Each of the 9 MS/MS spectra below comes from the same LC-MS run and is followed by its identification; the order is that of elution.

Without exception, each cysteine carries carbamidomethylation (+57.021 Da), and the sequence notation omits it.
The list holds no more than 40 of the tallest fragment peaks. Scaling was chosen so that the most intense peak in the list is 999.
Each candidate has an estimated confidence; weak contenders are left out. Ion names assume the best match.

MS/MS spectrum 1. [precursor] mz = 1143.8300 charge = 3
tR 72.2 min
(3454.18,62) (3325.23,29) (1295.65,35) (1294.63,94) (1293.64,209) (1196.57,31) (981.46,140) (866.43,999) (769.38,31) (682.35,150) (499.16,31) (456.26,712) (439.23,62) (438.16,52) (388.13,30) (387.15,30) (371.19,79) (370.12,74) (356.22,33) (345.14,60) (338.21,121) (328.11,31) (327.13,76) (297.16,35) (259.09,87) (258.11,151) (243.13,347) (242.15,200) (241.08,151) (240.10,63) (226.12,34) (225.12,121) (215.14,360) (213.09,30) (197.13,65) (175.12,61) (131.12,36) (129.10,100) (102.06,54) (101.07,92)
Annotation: 175.12 y1 | 456.26 y4 | 682.35 y6 | 769.38 y7 | 866.43 y8 | 981.46 y9 | 1293.64 y12 | 243.13 b2 | 356.22 b3 | 439.23 y4-NH3 | 225.12 b2-H2O | 338.21 b3-H2O | 102.06 a1 | 215.14 a2 | 213.09 internal DP | 240.10 internal QE-H2O | 241.08 internal EE-H2O | 242.15 internal LQ | 258.11 internal QE | 259.09 internal EE | 327.13 internal QES-H2O | 345.14 internal QES | 370.12 internal EEE-H2O | 371.19 internal LQE | 387.15 internal QEE | 388.13 internal EEE | 101.07 imm(Q)
Match: ELLQESQEEEEEEEEEM(+15.99)PSKDPSPEPPSR
Match probability: 90%
Elemental formula: C140H217N35O63S | Calculated mass: 3428.4573 Da

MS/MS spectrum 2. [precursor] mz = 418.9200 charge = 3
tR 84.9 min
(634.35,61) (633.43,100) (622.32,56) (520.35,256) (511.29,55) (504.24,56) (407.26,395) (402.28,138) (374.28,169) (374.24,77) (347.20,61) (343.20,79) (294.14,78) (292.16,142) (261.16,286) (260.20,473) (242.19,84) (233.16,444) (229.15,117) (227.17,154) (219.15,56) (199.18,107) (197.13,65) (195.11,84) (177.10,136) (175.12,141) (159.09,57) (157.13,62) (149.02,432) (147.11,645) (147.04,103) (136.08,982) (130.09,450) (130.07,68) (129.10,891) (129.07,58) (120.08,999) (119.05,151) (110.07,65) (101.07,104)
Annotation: 147.11 y1 | 260.20 y2 | 407.26 y3 | 520.35 y4 | 633.43 y5 | 292.16 b2 | 622.32 b5 | 129.10 y1-H2O | 130.09 y1-NH3 | 242.19 y2-H2O | 199.18 internal LL-CO | 227.17 internal LL | 233.16 internal LF-CO | 261.16 internal LF | 343.20 internal TQL | 374.24 internal LLF | 101.07 imm(Q) | 120.08 imm(F) | 136.08 imm(Y)
Match: YKTTQLLFLK
Match probability: 99%
Elemental formula: C61H99N13O15 | Calculated mass: 1253.7384 Da

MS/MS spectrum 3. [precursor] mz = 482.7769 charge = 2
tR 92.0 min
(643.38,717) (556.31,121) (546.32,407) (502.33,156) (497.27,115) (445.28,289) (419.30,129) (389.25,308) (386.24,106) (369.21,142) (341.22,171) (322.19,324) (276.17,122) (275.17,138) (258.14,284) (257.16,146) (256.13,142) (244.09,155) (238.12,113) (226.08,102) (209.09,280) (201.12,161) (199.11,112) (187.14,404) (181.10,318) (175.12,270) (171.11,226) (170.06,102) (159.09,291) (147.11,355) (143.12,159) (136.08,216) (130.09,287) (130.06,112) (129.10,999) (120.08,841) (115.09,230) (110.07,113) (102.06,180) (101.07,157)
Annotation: 147.11 y1 | 275.17 y2 | 445.28 y4 | 546.32 y5 | 643.38 y6 | 322.19 y6++ | 209.09 b2 | 129.10 y1-H2O | 130.09 y1-NH3 | 257.16 y2-H2O | 258.14 y2-NH3 | 181.10 a2 | 238.12 internal PTG-H2O | 256.13 internal PTG | 369.21 internal LPTG | 497.27 internal PTGLQ | 101.07 imm(Q)
Match: (-17.03)-QPLPTGLQK
Match probability: 99%
Elemental formula: C44H73N11O13 | Calculated mass: 963.5389 Da

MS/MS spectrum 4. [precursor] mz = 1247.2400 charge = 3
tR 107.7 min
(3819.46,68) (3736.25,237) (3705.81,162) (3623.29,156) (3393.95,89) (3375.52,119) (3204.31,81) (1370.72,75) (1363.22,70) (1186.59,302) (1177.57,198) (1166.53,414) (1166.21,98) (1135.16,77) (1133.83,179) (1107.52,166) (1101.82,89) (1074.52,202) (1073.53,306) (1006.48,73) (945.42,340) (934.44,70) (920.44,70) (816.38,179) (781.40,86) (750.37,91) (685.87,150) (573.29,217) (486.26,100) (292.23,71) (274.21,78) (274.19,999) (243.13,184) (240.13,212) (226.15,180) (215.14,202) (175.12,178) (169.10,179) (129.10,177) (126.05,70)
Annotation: 175.12 y1 | 274.19 y2 | 486.26 y4 | 573.29 y5 | 816.38 y7 | 945.42 y8 | 1073.53 y9 | 1186.59 y10 | 1370.72 y12 | 685.87 y12++ | 1166.53 y20++ | 1133.83 y30+++ | 243.13 b2 | 750.37 b7 | 215.14 a2
Match: ELPPPSEEIKTGEDEDEEDNDALLKENESPDVR isolated at M+1
Match probability: 90%
Elemental formula: C155H244N40O67 | Calculated mass: 3737.6915 Da

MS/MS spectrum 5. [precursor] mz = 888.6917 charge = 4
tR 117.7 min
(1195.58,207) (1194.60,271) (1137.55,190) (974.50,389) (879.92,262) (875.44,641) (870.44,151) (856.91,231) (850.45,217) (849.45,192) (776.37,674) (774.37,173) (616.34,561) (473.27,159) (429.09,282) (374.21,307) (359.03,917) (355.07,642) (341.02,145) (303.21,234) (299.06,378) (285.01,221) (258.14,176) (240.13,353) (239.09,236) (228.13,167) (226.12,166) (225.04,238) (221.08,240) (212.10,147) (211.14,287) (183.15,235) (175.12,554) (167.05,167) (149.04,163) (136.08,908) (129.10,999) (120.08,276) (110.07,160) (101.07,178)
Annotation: 175.12 y1 | 303.21 y2 | 616.34 y5 | 776.37 y6 | 875.44 y7 | 974.50 y8 | 258.14 b2 | 774.37 y13-NH3++ | 240.13 b2-H2O | 374.21 internal PLY | 473.27 internal PLYV | 101.07 imm(Q) | 136.08 imm(Y)
Match: KEPLYVGVDDDKANATVDGLEQGYVVCPSEKR
Match probability: 90%
Elemental formula: C153H243N41O54S | Calculated mass: 3550.7250 Da

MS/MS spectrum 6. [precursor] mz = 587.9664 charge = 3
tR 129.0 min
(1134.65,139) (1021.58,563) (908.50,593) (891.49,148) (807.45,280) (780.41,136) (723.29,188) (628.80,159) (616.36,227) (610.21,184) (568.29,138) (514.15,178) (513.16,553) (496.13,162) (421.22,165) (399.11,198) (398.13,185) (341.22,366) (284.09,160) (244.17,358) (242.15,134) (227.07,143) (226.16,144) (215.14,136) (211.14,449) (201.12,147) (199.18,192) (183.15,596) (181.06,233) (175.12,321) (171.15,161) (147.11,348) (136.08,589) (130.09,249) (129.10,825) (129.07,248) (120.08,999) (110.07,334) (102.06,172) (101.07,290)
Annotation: 147.11 y1 | 244.17 y2 | 341.22 y3 | 807.45 y6 | 908.50 y7 | 1021.58 y8 | 616.36 y10++ | 129.10 y1-H2O | 130.09 y1-NH3 | 226.16 y2-H2O | 227.07 b2-NH3 | 284.09 b3-NH3 | 398.13 b4-H2O | 399.11 b4-NH3 | 513.16 b5-H2O | 610.21 b6-H2O | 723.29 b7-H2O | 628.80 b11-H2O++ | 101.07 a1 | 183.15 internal PL-CO | 211.14 internal PL | 215.14 internal LT | 421.22 internal TYR | 568.29 internal TYRF | 120.08 imm(F) | 136.08 imm(Y)
Match: QN(+0.98)GDDPLLTYRFPPK
Match probability: 99%
Elemental formula: C80H120N20O25 | Calculated mass: 1760.8733 Da

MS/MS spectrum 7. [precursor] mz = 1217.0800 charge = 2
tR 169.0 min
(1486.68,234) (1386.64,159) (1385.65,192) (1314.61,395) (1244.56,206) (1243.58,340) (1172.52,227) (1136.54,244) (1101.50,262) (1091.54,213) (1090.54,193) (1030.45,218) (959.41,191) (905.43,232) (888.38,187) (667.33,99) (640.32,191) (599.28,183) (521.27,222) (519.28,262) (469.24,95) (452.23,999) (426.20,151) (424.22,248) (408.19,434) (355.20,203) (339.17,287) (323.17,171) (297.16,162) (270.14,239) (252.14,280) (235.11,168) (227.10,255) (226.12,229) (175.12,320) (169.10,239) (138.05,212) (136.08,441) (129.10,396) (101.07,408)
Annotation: 175.12 y1 | 452.23 y4 | 888.38 y8 | 959.41 y9 | 1030.45 y10 | 1101.50 y11 | 1172.52 y12 | 1243.58 y13 | 1314.61 y14 | 1385.65 y15 | 1486.68 y16 | 235.11 b2 | 1090.54 y24-H2O++ | 169.10 internal PA | 226.12 internal QP | 252.14 internal PAT-H2O | 270.14 internal PAT | 297.16 internal AQP | 101.07 imm(Q) | 136.08 imm(Y)
Match: YAQPATATAATAAAAAAAAYSDGYGR isolated at M+1
Match probability: 90%
Elemental formula: C105H158N30O37 | Calculated mass: 2431.1404 Da

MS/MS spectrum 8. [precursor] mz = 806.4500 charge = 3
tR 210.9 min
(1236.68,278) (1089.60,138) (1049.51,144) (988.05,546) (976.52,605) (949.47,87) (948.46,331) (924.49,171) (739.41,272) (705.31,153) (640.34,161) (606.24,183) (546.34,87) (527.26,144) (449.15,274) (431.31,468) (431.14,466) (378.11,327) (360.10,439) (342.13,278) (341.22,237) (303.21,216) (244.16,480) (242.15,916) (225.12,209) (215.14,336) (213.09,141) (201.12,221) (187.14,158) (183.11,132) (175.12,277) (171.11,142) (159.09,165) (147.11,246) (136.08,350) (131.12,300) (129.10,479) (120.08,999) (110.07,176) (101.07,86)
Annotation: 147.11 y1 | 303.21 y2 | 431.31 y3 | 546.34 y4 | 976.52 y8 | 1089.60 y9 | 1236.68 y10 | 988.05 y17++ | 242.15 b2 | 341.22 b3 | 129.10 y1-H2O | 225.12 b2-NH3 | 183.11 internal VT-H2O | 201.12 internal VT | 527.26 internal PPGFQ | 640.34 internal PPGFQL | 101.07 imm(Q) | 120.08 imm(F)
Match: IQVTPPGFQLVFLPFADDKRK isolated at M+1
Match probability: 90%
Elemental formula: C115H178N28O29 | Calculated mass: 2415.3315 Da

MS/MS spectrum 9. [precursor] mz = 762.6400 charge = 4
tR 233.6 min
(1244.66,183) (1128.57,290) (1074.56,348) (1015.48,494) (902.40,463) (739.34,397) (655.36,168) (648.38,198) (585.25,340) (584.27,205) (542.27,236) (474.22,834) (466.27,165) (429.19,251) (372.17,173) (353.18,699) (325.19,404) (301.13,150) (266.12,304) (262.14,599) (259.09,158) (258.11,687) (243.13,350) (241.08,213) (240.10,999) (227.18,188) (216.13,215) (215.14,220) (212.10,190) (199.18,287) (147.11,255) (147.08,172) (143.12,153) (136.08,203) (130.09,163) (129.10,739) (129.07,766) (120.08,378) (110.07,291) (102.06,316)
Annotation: 147.11 y1 | 262.14 y2 | 474.22 y4 | 739.34 y6 | 902.40 y7 | 1015.48 y8 | 1128.57 y9 | 258.11 b2 | 129.10 y1-H2O | 130.09 y1-NH3 | 584.27 y5-H2O | 585.25 y5-NH3 | 240.10 b2-H2O | 241.08 b2-NH3 | 353.18 b3-H2O | 466.27 b4-H2O | 102.06 a1 | 199.18 internal IL-CO | 215.14 internal LT | 216.13 internal SK | 227.18 internal IL | 243.13 internal LE | 266.12 internal HQ | 301.13 internal YH | 372.17 internal LEE | 429.19 internal YHQ | 542.27 internal LYHQ | 110.07 imm(H) | 120.08 imm(F) | 136.08 imm(Y)
Match: EQILEEFSKVTEGLTDVILYHQPDDK isolated at M+1
Match probability: 90%
Elemental formula: C136H212N32O47 | Calculated mass: 3045.5183 Da

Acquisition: Species sampled: Homo sapiens. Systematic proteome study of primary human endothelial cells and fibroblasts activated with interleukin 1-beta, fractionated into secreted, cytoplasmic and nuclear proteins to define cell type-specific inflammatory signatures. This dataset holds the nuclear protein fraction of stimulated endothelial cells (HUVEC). Cells stimulated with IL-1beta, fractionated into secreted, cytoplasmic and nuclear fractions; tryptic digests analysed by data-dependent bottom-up LC-MS/MS on a Q Exactive Orbitrap, label-free quantification with MaxQuant. The proteins underwent trypsin digestion. How were the ions fragmented? By HCD.